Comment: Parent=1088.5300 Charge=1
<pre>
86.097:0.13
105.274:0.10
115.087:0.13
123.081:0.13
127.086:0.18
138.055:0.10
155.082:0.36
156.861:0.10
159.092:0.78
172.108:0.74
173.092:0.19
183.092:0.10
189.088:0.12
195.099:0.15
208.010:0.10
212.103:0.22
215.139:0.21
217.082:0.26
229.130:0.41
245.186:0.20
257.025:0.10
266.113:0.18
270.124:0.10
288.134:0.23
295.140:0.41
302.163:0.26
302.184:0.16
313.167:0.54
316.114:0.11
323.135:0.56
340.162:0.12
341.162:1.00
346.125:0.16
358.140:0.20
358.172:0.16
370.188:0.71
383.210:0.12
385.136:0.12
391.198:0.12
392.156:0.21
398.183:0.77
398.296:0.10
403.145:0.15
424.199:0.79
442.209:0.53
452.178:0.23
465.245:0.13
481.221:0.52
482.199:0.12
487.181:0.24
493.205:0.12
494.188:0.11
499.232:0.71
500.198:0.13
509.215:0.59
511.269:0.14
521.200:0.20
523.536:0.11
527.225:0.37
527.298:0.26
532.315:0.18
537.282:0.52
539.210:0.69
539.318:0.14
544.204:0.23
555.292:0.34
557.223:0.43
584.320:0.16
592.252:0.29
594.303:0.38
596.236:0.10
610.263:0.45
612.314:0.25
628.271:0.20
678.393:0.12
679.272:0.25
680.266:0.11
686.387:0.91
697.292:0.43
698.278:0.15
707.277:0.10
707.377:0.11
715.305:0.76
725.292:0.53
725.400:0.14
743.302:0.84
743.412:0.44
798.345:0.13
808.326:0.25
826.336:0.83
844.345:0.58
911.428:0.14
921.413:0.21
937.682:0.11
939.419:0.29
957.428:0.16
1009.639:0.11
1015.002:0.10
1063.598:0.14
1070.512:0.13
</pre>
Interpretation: SEEGPGWTIL
P(correct): 0.99
PTMs: none | Formula: C49H73N11O17 | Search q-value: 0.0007 | Taxon: Homo sapiens
Labelled peaks: 245.186 y2+; 532.315 y4+; 686.387 y6+; 743.412 y7+; 217.082 b2+; 346.125 b3+; 403.145 b4+; 500.198 b5+; 557.223 b6+; 743.302 b7+; 844.345 b8+; 957.428 b9+; 725.400 y7-H2O+; 539.210 b6-H2O+; 725.292 b7-H2O+; 826.336 b8-H2O+; 939.419 b9-H2O+; 189.088 a2+; 715.305 a7+; 1070.512 p-H2O+; 212.103 GPG internal; 316.114 EEG internal; 341.162 PGW internal; 398.183 GPGW internal; 442.209 PGWT internal; 555.292 PGWTI internal; 86.097 imm. L/I; 159.092 imm. W

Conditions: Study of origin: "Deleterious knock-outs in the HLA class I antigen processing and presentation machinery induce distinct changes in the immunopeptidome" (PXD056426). The biological material was derived from Homo sapiens. No digest: the peptides were measured without adding a protease. Setup: Q Exactive HF, HCD.